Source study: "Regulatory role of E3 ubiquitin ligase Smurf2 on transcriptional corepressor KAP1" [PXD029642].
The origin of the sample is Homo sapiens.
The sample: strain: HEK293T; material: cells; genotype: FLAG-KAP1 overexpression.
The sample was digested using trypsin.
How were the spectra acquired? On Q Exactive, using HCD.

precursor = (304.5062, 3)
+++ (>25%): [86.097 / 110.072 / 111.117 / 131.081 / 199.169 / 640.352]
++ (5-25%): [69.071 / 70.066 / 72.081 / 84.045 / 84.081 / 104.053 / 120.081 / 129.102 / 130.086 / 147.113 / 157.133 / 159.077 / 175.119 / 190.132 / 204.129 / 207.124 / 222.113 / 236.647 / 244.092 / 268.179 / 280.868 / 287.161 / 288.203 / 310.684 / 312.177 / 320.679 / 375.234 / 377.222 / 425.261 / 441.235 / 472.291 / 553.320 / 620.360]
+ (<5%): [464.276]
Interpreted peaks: 175.119 [y1] | 288.203 [y2] | 425.261 [y3] | 553.320 [y4] | 640.352 [y5] | 320.679 [y5^2] | 377.222 [y6^2] | 159.077 [b2] | 131.081 [a2] | 84.045 [immonium Q-NH3] | 86.097 [immonium L/I] | 110.072 [immonium H]
Proposed sequence: SAISQHLR 0.99
Mods: none | Molecular formula: C38H66N14O12 | Theoretical neutral mass: 910.4985 Da | Precursor mass error: -1.9 ppm | Matched intensity: 39% | Bonds covered: 6 of 7 | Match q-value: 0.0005 | Taxon: Homo sapiens | Stretches of unproven order: S1-A2